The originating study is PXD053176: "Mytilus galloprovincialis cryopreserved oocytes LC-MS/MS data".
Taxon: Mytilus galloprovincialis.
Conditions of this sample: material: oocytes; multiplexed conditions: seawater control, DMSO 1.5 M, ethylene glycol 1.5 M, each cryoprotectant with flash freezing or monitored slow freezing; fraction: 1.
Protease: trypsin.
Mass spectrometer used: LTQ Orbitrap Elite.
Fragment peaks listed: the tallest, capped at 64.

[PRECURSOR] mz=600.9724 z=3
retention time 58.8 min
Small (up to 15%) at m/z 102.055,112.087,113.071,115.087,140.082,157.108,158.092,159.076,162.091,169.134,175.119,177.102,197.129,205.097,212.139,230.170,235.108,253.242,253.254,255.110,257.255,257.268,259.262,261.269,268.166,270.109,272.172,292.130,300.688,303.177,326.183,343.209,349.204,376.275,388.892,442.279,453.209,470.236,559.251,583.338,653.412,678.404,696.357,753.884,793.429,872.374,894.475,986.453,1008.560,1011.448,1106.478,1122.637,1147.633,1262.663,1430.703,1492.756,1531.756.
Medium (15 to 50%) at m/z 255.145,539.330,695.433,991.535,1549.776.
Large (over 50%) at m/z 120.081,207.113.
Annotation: {"immonium E": 102.055, "immonium R-NH3": 112.087, "immonium F": 120.081, "y1-H2O": 157.108, "y1-NH3": 158.092, "int(GT)": 159.076, "int(PV-CO)": 169.134, "y1": 175.119, "int(FG-CO)": 177.102, "int(PV)": 197.129, "int(FG)": 205.097, "a2": 207.113, "b2": 235.108, "y2-NH3": 255.145, "int(PVA)": 268.166, "y2": 272.172, "b3": 292.130, "y3-NH3": 326.183, "y3": 343.209, "y4": 442.279, "int(DRPT)": 470.236, "y5": 539.330, "y6-NH3": 678.404, "y6": 695.433, "y12-NH3^2": 696.357, "y7-NH3": 793.429, "y8-NH3": 894.475, "y9-NH3": 991.535, "y9": 1008.560, "b10": 1106.478, "y10-NH3": 1147.633, "y11-NH3": 1262.663, "y13-NH3": 1492.756, "y14-NH3": 1549.776}
Hits: {"SFGTEDRPTDRPVAPR": "99%"}
Modified residues: none | Precursor error: +2.2 ppm | Cleavages seen: 9 of 15